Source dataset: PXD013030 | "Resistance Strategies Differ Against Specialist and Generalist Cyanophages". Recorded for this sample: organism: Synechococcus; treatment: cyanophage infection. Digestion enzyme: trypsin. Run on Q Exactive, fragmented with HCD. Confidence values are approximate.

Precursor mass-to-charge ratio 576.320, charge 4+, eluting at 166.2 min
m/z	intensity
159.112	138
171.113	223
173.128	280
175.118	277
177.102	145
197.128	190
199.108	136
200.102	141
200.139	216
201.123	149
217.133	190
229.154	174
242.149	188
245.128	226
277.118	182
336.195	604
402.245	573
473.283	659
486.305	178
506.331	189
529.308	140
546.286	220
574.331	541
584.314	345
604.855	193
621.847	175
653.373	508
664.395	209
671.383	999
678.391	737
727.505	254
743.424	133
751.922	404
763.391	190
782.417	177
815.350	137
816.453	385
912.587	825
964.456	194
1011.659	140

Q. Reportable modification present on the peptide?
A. No, none to report.

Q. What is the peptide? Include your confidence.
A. FPLKPKPEFTGLFEPTAGAVR
Posterior probability: 99%

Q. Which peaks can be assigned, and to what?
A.
y7	671.383
b12++	678.391
y5	473.283
y7++	336.195
y4	402.245
y6	574.331
y7-H2O	653.373
b13++	751.922
y1	175.118
b2	245.128
internal-GL	171.113
a2	217.133
internal-EF	277.118
b4	486.305
y8-H2O	782.417
b11++	621.847
internal-AGA	200.102
internal-PT	199.108

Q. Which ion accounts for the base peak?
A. Peak m/z 671.383 -> y7: the last 7 residues (PTAGAVR), charge 1+.

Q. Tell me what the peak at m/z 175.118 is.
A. That's y1 at m/z 175.118, in other words the last residue (R), charge 1+.

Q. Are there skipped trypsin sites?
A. Missed cleavages: none.

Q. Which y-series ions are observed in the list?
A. y1, y4, y5, y6 and y7.